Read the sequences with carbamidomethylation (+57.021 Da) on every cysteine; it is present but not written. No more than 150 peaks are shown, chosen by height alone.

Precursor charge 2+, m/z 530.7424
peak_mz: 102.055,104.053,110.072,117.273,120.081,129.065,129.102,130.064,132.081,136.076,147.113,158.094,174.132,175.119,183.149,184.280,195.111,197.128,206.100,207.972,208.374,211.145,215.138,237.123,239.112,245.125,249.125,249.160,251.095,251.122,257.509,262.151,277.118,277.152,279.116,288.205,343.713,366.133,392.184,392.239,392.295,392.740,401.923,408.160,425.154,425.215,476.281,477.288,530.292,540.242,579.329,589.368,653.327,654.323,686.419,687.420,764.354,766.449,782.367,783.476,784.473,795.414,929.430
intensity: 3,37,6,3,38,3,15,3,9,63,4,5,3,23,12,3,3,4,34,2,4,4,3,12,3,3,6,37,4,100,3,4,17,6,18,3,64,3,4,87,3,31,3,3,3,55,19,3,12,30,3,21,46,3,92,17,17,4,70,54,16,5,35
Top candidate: MFEIDYSR
Probability correct: 0.99
PTMs: none
Matched intensity: 48%
Backbone bonds with an ion: 7 of 7
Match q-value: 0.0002
Protein's organism: Homo sapiens
Precursor neutral mass: 1059.470 Da
Order not fixed by the main ion series: none
Peak identities: 102.055 imm E, 104.053 imm M, 120.081 imm F, 136.076 imm Y, 158.094 y1-NH3, 175.119 y1, 245.125 y2-NH3, 249.125 internal-FE-CO, 251.122 a2, 262.151 y2, 277.118 internal-FE, 279.116 b2, 366.133 internal-DYS, 392.184 internal-IDY, 408.160 b3, 425.215 y3, 540.242 y4, 653.327 y5, 764.354 y6-H2O, 782.367 y6, 929.430 y7

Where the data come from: The sample was prepared from Homo sapiens. The digest was prepared with trypsin. The peptides were measured on Q Exactive HF.